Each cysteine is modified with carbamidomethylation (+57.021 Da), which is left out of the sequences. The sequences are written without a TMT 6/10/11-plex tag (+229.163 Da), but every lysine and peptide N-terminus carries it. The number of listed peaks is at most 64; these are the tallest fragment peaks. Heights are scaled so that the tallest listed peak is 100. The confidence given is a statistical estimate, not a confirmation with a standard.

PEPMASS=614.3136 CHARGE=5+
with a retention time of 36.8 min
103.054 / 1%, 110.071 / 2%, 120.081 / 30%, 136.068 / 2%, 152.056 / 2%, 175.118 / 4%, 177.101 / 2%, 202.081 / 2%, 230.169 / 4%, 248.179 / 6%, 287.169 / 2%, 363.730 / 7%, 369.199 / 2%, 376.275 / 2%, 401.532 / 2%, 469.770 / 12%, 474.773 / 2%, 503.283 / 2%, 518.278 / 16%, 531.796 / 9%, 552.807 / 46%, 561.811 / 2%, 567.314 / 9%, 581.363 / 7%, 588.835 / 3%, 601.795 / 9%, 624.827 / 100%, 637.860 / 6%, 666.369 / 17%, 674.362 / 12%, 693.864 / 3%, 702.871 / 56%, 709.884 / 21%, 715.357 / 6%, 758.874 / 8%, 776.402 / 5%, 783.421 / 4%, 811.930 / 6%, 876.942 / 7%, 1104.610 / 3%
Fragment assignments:
175.118: y1 +R
369.199: y3 +GH
363.730: y4(2+) +K
469.770: y6(2+) +PD
601.795: y8(2+) +PS[Phospho]
401.532: y8(3+)
715.357: y11(2+) +GGI
758.874: y12(2+) +S
474.773: b6(2+)
503.283: b7(2+) +G
531.796: b8(2+) +G
567.314: b9(2+) +A
624.827: b10(2+) +D
674.362: b11(2+) +V
702.871: b12(2+) +G
776.402: b13(2+) +F
876.942: b16(2+) +SGG
1104.610: y8-H3PO4
552.807: y8-H3PO4(2+)
637.860: y10-H3PO4(2+)
666.369: y11-H3PO4(2+)
709.884: y12-H3PO4(2+)
783.421: y13-H3PO4(2+)
811.930: y14-H3PO4(2+)
693.864: b12-H2O(2+)
202.081: internal-SGG
110.071: imm. H
120.081: imm. F
230.169: whole tag
Top hit: RQSSIFGGADVGFSGGIPS[Phospho]PDKGHR, probability 99%
Elemental formula: C125[13C]8H210N37[15N]2O42P; Precursor error: -4.1 ppm; Backbone bonds with an ion: 15 of 24; Species: Homo sapiens

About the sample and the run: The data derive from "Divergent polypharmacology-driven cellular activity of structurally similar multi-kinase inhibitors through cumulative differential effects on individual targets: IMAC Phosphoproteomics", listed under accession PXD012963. The sample was taken from Homo sapiens. Sample conditions: strain: NCI-H1155; material: cells; health: lung cancer cell line; dose: 1 µM; time: 3 h; extract: IMAC phosphopeptide enrichment; tmt channels: DMSO vehicle, foretinib, cabozantinib (duplicates each). Protein digestion was performed with trypsin. These spectra were measured on Q Exactive.